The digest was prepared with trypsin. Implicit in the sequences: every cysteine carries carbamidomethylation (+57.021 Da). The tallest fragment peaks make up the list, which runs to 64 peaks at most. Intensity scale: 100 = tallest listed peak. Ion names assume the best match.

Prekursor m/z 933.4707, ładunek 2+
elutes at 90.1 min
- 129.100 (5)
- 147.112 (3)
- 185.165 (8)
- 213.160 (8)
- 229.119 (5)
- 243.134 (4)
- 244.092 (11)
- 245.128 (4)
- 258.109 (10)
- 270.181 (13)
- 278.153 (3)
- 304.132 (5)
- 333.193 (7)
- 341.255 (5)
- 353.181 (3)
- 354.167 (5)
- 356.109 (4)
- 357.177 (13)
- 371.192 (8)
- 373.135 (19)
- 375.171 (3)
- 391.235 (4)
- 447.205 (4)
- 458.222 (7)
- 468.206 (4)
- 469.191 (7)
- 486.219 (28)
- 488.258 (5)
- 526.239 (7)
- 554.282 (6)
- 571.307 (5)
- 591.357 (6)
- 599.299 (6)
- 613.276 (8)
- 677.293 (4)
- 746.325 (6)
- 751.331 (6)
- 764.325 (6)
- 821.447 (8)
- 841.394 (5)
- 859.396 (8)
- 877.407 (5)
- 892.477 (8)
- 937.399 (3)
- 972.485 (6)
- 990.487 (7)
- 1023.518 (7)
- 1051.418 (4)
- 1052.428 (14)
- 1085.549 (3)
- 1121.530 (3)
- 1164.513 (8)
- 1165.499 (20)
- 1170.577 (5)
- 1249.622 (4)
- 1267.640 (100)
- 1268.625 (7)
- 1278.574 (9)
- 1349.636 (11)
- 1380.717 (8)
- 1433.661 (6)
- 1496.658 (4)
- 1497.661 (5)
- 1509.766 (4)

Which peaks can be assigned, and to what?
147.11 = y(1) | 278.15 = y(2) | 391.24 = y(3) | 591.36 = y(5) | 821.45 = y(7) | 892.48 = y(8) | 1023.52 = y(9) | 1170.58 = y(10) | 1267.64 = y(11) | 1380.72 = y(12) | 1509.77 = y(13) | 229.12 = b(2) | 357.18 = b(3) | 486.22 = b(4) | 599.30 = b(5) | 1249.62 = y(11)-H2O | 468.21 = b(4)-H2O | 469.19 = b(4)-NH3 | 458.22 = a(4) | 571.31 = a(5) | 243.13 = EL internal | 244.09 = DQ internal | 245.13 = PF internal | 258.11 = QE internal | 304.13 = MAT internal | 353.18 = QEL-H2O internal | 371.19 = QEL internal | 373.14 = DQE internal | 447.21 = PFMA internal | 677.29 = PFMATE internal

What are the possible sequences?
IDQELPFMATESILMK - 99%